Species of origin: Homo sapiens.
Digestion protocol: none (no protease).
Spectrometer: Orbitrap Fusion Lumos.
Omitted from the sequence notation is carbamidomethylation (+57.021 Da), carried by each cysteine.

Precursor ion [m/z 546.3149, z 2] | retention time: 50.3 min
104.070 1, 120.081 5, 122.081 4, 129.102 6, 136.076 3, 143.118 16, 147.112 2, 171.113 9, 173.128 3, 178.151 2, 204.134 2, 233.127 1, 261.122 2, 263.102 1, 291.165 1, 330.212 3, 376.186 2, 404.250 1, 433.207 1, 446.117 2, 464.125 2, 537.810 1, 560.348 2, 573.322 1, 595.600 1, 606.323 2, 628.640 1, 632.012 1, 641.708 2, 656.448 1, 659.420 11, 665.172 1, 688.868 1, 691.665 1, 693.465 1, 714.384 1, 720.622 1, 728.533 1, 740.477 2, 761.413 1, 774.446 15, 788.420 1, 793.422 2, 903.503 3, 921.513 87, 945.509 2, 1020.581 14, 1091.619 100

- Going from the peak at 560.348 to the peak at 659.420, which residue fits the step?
  Between the peaks lies a gap of 99.072, matching valine (V), for which the residue mass is 99.068.

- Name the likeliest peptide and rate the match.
  AVFDVRLSGK, 0.99

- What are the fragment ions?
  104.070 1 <?>, 120.081 5 <Imm-F>, 122.081 4 <?>, 129.102 6 <y1-H2O>, 136.076 3 <?>, 143.118 16 <a2>, 147.112 2 <y1>, 171.113 9 <b2>, 173.128 3 <?>, 178.151 2 <?>, 204.134 2 <y2>, 233.127 1 <?>, 261.122 2 <?>, 263.102 1 <int(FD)>, 291.165 1 <y3>, 330.212 3 <y6++>, 376.186 2 <?>, 404.250 1 <y4>, 433.207 1 <b4>, 446.117 2 <?>, 464.125 2 <?>, 537.810 1 <?>, 560.348 2 <y5>, 573.322 1 <?>, 595.600 1 <?>, 606.323 2 <?>, 628.640 1 <?>, 632.012 1 <?>, 641.708 2 <?>, 656.448 1 <?>, 659.420 11 <y6>, 665.172 1 <?>, 688.868 1 <?>, 691.665 1 <?>, 693.465 1 <?>, 714.384 1 <?>, 720.622 1 <?>, 728.533 1 <?>, 740.477 2 <?>, 761.413 1 <?>, 774.446 15 <y7>, 788.420 1 <?>, 793.422 2 <?>, 903.503 3 <y8-H2O>, 921.513 87 <y8>, 945.509 2 <b9>, 1020.581 14 <y9>, 1091.619 100 <precursor>

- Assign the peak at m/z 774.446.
  m/z: 774.446 | Ion: y7 | Description: the last 7 residues (DVRLSGK), charge 1+